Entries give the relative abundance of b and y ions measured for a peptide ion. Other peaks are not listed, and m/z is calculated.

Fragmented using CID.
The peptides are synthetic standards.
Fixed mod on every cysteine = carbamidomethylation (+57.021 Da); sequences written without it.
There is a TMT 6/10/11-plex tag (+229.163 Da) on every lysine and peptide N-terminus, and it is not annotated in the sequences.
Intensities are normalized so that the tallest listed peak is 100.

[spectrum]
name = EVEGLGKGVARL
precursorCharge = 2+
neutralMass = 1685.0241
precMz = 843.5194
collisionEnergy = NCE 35
Ion m/z	relative abundance [%]	ion
288.203	1	y2
359.213	31	b1
458.281	22	b2
465.308	2	y7++
515.330	10	y5
550.361	34	y9++
586.358	7	b7++
587.324	59	b3
614.869	9	b8++
644.345	13	b4
664.403	81	b9++
699.922	12	b10++
757.429	58	b5
777.972	100	b11++
814.451	9	b6
872.588	6	y6
929.609	26	y7
1042.693	7	y8
1099.715	64	y9
1171.709	11	b7
1228.730	26	b8
1327.799	30	b9
1398.836	7	b10

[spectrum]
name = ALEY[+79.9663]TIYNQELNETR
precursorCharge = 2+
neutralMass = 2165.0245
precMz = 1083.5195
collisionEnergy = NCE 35
Ion m/z	relative abundance [%]	ion
301.207	2	b1
405.209	7	y3
414.291	29	b2
502.244	8	y8++
519.252	16	y4
543.334	52	b3
632.336	39	y5
690.841	2	y11++
761.379	23	y6
786.364	22	b4
812.356	2	y12++
876.877	3	y13++
887.411	34	b5
889.437	32	y7
933.419	3	y14++
1000.495	60	b6
1003.480	100	y8
1163.559	68	b7
1166.544	95	y9
1277.602	35	b8
1279.628	37	y10
1380.675	37	y11
1405.660	18	b9
1534.703	32	b10
1623.705	25	y12
1647.787	15	b11
1752.748	11	y13
1761.830	10	b12
1865.832	23	y14
1890.872	15	b13
1991.920	8	b14

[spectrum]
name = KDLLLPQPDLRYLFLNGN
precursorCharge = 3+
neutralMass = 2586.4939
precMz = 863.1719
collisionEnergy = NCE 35
Ion m/z	relative abundance [%]	ion
294.218	2	b1++
304.125	1	y3
351.731	32	b2++
408.273	14	b3++
417.209	1	y4
464.815	36	b4++
521.357	100	b5++
564.278	4	y5
569.884	8	b6++
587.428	2	b1
633.913	45	b7++
661.349	4	y11++
677.362	1	y6
702.455	7	b2
725.378	3	y12++
739.953	64	b9++
773.904	23	y13++
796.495	4	b10++
815.539	7	b3
830.446	7	y14++
840.425	3	y7
874.545	4	b11++
886.988	2	y15++
928.623	19	b4
956.077	5	b12++
996.526	3	y8
1012.619	21	b13++
1041.707	74	b5
1086.153	30	b14++
1109.610	28	y9
1142.695	31	b15++
1199.717	13	b16++
1224.637	1	y10
1228.228	2	b17++
1266.819	5	b7
1321.690	29	y11
1478.898	2	b9
1546.801	23	y13
1659.885	1	y14
1886.053	2	y16

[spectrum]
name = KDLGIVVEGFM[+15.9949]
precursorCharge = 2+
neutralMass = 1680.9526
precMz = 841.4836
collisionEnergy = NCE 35
Ion m/z	relative abundance [%]	ion
313.122	2	y2
370.143	1	y3
493.326	5	b5++
499.186	1	y4
542.860	15	b6++
587.428	2	b1
598.254	2	y5
656.916	39	b8++
685.426	19	b9++
702.455	10	b2
758.961	7	b10++
810.407	100	y7
815.539	9	b3
872.561	1	b4
980.512	2	y9
985.645	2	b5
1084.713	4	b6
1183.781	4	b7
1312.824	2	b8
1369.846	2	b9

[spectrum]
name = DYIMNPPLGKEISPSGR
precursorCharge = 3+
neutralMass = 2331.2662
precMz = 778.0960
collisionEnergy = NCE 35
Ion m/z	relative abundance [%]	ion
345.197	14	b1
416.225	6	y4
503.257	7	y5
508.260	19	b2
551.825	4	y8++
580.335	7	y9++
616.341	13	y6
621.345	26	b3
636.877	3	y10++
685.404	8	y11++
733.930	100	y12++
745.384	25	y7
752.385	24	b4
790.952	9	y13++
794.452	4	b10++
856.472	22	y14++
858.973	26	b11++
866.428	51	b5
913.014	12	y15++
915.515	15	b12++
959.031	13	b13++
963.481	2	b6
994.545	25	y16++
1051.074	2	b15++
1060.533	1	b7
1079.585	14	b16++
1102.642	2	y8
1159.663	7	y9
1173.618	2	b8
1230.639	1	b9
1272.747	2	y10
1369.800	5	y11
1466.853	5	y12
1580.896	1	y13

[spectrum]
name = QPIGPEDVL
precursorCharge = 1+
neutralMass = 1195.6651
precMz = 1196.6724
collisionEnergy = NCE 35
Ion m/z	relative abundance [%]	ion
358.229	10	b1
455.282	3	b2
568.366	21	b3
572.293	4	y5
625.387	13	b4
629.314	6	y6
722.440	1	b5
839.451	76	y8
851.482	13	b6
966.509	100	b7
1065.578	51	b8

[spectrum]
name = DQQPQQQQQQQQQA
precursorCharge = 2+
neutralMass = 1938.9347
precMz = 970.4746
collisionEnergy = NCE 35
Ion m/z	relative abundance [%]	ion
345.197	5	b1
346.172	5	y3
473.256	16	b2
474.231	9	y4
601.314	100	b3
602.289	36	y5
698.367	1	b4
730.348	11	y6
826.426	21	b5
858.406	21	y7
954.484	27	b6
986.465	12	y8
1082.543	37	b7
1114.524	13	y9
1210.601	19	b8
1338.660	23	b9
1339.635	72	y11
1466.719	18	b10
1467.693	21	y12
1594.777	17	b11
1595.752	11	y13
1722.836	5	b12

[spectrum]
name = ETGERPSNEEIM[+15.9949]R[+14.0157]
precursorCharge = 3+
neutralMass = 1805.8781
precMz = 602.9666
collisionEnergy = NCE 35
Ion m/z	relative abundance [%]	ion
189.135	9	y1
336.170	2	y2
359.213	13	b1
401.716	75	b5++
449.254	15	y3
450.243	4	b6++
454.711	1	y7++
460.260	7	b2
493.759	3	b7++
503.237	13	y8++
517.282	8	b3
550.780	10	b8++
578.297	15	y4
581.288	55	y9++
615.302	27	b9++
645.809	3	y10++
646.325	33	b4
674.320	4	y11++
679.823	100	b10++
707.339	6	y5
724.844	20	y12++
736.365	64	b11++
802.426	5	b5
809.883	70	b12++
821.382	3	y6
908.414	1	y7
1005.467	14	y8

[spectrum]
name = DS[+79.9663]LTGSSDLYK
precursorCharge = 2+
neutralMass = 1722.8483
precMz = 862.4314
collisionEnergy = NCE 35
Ion m/z	relative abundance [%]	ion
345.197	36	b1
376.276	81	y1
471.261	2	y6++
499.771	6	y7++
512.195	10	b2
539.339	22	y2
550.295	3	y8++
625.280	4	b3
652.423	100	y3
690.336	13	y10++
726.327	10	b4
767.450	74	y4
783.349	19	b5
854.482	16	y5
870.381	2	b6
941.514	11	y6
957.413	3	b7
998.536	46	y7
1072.440	28	b8
1099.583	46	y8
1185.524	8	b9
1212.667	36	y9
1348.587	15	b10
1379.666	19	y10

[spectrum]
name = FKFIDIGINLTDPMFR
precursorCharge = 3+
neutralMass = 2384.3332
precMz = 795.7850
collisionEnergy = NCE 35
Ion m/z	relative abundance [%]	ion
377.239	1	b1
441.286	2	b3++
497.828	4	b4++
550.281	69	y4
555.342	47	b5++
611.884	6	b6++
640.394	10	b7++
665.308	1	y5
696.936	9	b8++
734.497	1	b2
752.895	4	y13++
753.958	10	b9++
766.355	6	y6
810.500	10	b10++
861.024	4	b11++
879.439	3	y7
918.537	100	b12++
993.482	6	y8
994.649	3	b4
1005.058	2	y15++
1032.584	1	b14++
1106.118	2	b15++
1106.566	3	y9
1109.676	3	b5
1163.588	4	y10
1222.760	2	b6
1276.672	6	y11
1279.781	1	b7
1391.699	1	y12
1392.865	2	b8

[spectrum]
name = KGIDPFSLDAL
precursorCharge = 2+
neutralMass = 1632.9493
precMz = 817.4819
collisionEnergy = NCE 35
Ion m/z	relative abundance [%]	ion
558.845	7	b6++
587.428	3	b1
602.361	4	b7++
644.450	4	b2
658.903	6	b8++
716.416	100	b9++
751.935	27	b10++
757.534	4	b3
762.403	21	y7
872.561	46	b4
1116.682	2	b6

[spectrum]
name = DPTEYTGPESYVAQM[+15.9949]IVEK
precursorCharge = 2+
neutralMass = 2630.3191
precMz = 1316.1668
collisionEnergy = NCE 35
Ion m/z	relative abundance [%]	ion
376.276	25	y1
442.250	6	b2
505.318	56	y2
543.298	17	b3
604.387	56	y3
672.340	100	b4
717.471	44	y4
835.404	96	b5
848.445	2	y13++
864.506	15	y5
898.969	4	y14++
936.451	92	b6
980.500	2	y15++
992.565	25	y6
993.473	94	b7
1063.602	77	y7
1090.525	6	b8
1144.072	31	y18++
1162.670	35	y8
1219.568	94	b9
1325.734	10	y9
1412.766	42	y10
1469.663	50	b11
1541.808	10	y11
1568.732	100	b12
1638.861	44	y12
1639.769	69	b13
1695.882	77	y13
1767.828	58	b14
1796.930	50	y14
1914.863	12	b15
1959.994	35	y15

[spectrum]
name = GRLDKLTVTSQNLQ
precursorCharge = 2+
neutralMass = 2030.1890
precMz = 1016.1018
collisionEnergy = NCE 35
Ion m/z	relative abundance [%]	ion
443.293	6	b2
556.377	68	b3
621.900	7	b7++
671.404	83	b4
690.342	2	y6
721.958	7	b9++
738.417	1	y11++
765.474	5	b10++
829.504	26	b11++
873.010	12	y13++
886.525	98	b12++
890.458	1	y8
943.067	100	b13++
1028.662	4	b5
1141.746	9	b6
1242.793	4	b7
1341.862	12	b8
1360.800	46	y10
1442.910	5	b9
1475.827	2	y11
1529.942	2	b10
1588.911	2	y12
1658.000	3	b11
1772.043	1	b12

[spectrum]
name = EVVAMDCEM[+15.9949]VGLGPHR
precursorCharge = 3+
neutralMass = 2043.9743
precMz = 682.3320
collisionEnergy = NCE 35
Ion m/z	relative abundance [%]	ion
233.630	1	y4++
290.172	5	y5++
312.178	8	y2
318.682	5	y6++
359.213	11	b1
368.217	4	y7++
409.231	25	y3
441.734	11	y8++
458.281	10	b2
466.252	68	y4
506.256	4	y9++
557.350	38	b3
579.336	25	y5
586.271	36	y10++
628.387	55	b4
636.358	100	y6
643.784	22	y11++
709.305	6	y12++
735.426	45	y7
744.823	8	y13++
759.427	54	b5
794.357	4	y14++
843.892	8	y15++
874.454	63	b6
882.461	19	y8
935.939	52	b15++
1011.504	6	y9
1034.485	16	b7
1163.527	15	b8
1171.535	3	y10
1286.562	2	y11
1310.563	6	b9
1409.631	1	b10
1466.653	1	b11
1579.737	1	b12